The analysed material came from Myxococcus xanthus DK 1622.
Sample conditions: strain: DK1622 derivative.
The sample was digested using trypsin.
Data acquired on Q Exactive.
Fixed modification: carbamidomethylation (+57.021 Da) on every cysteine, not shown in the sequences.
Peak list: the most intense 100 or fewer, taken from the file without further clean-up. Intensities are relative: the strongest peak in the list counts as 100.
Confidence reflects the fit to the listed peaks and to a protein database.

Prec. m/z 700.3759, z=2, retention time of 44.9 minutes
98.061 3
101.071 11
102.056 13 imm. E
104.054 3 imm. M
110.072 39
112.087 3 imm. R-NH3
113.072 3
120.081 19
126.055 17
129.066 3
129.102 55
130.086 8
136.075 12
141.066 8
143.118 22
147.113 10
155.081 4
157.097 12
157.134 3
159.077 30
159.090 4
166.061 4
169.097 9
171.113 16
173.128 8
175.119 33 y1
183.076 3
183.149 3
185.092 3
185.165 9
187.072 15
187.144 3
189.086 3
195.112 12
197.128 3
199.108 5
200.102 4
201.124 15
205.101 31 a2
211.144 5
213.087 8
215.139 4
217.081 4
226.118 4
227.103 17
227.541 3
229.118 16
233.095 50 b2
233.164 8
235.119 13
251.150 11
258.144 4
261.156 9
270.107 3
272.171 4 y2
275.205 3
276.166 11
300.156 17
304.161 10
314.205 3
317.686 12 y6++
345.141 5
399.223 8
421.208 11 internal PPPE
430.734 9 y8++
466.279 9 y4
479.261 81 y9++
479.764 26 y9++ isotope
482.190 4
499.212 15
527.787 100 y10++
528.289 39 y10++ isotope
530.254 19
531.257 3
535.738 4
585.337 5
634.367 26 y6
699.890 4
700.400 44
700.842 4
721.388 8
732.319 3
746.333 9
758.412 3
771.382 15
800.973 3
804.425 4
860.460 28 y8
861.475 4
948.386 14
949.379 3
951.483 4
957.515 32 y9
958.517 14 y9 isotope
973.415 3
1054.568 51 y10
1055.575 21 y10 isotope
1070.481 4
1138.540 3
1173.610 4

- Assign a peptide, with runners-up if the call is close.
  TMLPPPEPAPPPR (confidence 0.99)

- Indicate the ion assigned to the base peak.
  The m/z 527.787 peak is y10++, meaning the last 10 residues (PPPEPAPPPR), charge 2+.

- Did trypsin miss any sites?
  Count: 0.

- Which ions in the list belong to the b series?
  b2.

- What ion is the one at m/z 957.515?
  The annotation at m/z 957.515 is y9, which stands for the last 9 residues (PPEPAPPPR), charge 1+.